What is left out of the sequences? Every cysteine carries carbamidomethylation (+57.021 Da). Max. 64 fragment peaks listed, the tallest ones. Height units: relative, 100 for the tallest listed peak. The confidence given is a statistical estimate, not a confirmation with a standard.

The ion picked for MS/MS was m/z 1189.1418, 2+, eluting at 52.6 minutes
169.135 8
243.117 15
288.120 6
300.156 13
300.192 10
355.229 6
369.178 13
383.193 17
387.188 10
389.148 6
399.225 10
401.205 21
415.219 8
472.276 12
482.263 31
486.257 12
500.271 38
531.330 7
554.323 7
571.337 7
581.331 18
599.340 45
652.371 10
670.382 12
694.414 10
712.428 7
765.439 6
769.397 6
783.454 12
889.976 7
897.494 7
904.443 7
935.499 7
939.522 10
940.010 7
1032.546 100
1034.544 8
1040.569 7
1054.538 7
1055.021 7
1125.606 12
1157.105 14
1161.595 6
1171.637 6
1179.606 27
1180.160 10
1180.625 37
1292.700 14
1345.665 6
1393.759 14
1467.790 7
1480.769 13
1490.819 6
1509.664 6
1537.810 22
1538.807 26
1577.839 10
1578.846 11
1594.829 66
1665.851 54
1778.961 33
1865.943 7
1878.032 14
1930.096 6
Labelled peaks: 288.120 (internal ADT), 300.156 (b3), 300.192 (internal TVV), 383.193 (b4-18), 387.188 (internal ADTV), 401.205 (b4), 415.219 (internal DTVV), 472.276 (a5), 482.263 (b5-18), 500.271 (b5), 531.330 (y4), 581.331 (b6-18), 599.340 (b6), 694.414 (b7-18), 712.428 (b7), 765.439 (b8-18), 769.397 (y14(2+)), 783.454 (b8), 889.976 (y17(2+)), 897.494 (b10), 935.499 (y8), 939.522 (y18(2+)), 1032.546 (y9), 1161.595 (y10-18), 1179.606 (y10), 1180.160 (precursor-18(2+)), 1180.625 (precursor-17(2+)), 1292.700 (y11), 1393.759 (y12), 1480.769 (y13), 1537.810 (y14), 1538.807 (y14 M+1), 1594.829 (y15), 1665.851 (y16), 1778.961 (y17), 1878.032 (y18)
Top hit: LADTVVLAGGSTLFPGFAERLDK (confident, 99%)
PTMs: none | Molecular formula: C108H173N27O33 | Calculated monoisotopic mass: 2376.2689 Da | Mass error: +0.1 ppm | Share of listed intensity explained: 76% | Order taken from the database: L1-D3, G16-E19, R20-K23

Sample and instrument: The spectra were recorded with HCD fragmentation. The peptides are synthetic standards.